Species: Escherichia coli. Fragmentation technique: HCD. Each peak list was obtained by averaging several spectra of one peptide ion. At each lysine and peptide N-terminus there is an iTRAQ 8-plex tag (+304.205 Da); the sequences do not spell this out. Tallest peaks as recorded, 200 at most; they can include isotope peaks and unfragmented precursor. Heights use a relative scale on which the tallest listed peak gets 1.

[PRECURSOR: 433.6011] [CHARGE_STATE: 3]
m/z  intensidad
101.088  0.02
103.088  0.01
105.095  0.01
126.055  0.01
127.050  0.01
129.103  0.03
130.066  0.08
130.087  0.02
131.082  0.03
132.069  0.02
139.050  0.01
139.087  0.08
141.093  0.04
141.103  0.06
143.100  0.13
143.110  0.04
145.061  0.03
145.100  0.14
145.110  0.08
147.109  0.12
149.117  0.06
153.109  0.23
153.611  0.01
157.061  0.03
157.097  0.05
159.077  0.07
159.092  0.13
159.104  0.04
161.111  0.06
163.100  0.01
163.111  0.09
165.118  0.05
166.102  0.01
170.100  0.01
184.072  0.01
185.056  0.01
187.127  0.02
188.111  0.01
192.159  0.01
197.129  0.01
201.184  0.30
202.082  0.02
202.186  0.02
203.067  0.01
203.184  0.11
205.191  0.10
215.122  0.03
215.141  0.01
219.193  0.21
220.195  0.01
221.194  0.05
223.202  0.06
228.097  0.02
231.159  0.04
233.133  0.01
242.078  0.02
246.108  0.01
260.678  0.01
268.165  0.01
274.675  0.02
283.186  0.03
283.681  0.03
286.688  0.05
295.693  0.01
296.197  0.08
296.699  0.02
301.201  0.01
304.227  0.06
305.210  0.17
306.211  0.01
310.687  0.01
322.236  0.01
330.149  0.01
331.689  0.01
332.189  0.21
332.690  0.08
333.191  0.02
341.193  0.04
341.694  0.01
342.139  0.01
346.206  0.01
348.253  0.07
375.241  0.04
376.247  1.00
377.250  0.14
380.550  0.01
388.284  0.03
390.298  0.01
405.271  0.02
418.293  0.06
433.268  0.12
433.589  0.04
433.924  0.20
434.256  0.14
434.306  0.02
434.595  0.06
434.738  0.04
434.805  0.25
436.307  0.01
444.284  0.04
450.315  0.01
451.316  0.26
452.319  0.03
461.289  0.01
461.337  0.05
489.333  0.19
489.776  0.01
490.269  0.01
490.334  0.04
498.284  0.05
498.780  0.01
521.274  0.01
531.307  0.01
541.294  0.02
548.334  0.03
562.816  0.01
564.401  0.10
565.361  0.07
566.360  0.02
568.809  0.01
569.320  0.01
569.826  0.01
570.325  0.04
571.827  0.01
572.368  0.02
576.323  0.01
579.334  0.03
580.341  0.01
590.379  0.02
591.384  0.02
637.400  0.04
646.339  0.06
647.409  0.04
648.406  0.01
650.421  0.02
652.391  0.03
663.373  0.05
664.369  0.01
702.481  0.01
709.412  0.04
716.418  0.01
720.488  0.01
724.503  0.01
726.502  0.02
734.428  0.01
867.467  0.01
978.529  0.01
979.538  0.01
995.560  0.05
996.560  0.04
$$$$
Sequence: AITGSNK [0.99]
Modified residues: only the fixed ones; Elemental formula: C42[13C]14H99N15[15N]2O17; Monoisotopic mass: 1297.7815 Da; Source protein: DNA-directed RNA polymerase subunit beta' (rpoC, P0A8T7); Taxon: Escherichia coli
Peak labels:
mz,ion
451.316,y1+
565.361,y2+
283.186,y2++
652.391,y3+
709.412,y4+
376.247,b1+
489.333,b2+
590.379,b3+
647.409,b4+
734.428,b5+
548.334,y2-NH3+
346.206,y4-H2O++
572.368,b3-H2O+
716.418,b5-H2O+
348.253,a1+
461.337,a2+
228.097,internal TGS-H2O
246.108,internal TGS
305.210,whole tag
306.211,whole tag isotope
377.250,b1+ isotope
452.319,y1+ isotope
490.334,b2+ isotope
566.360,y2+ isotope
648.406,b4+ isotope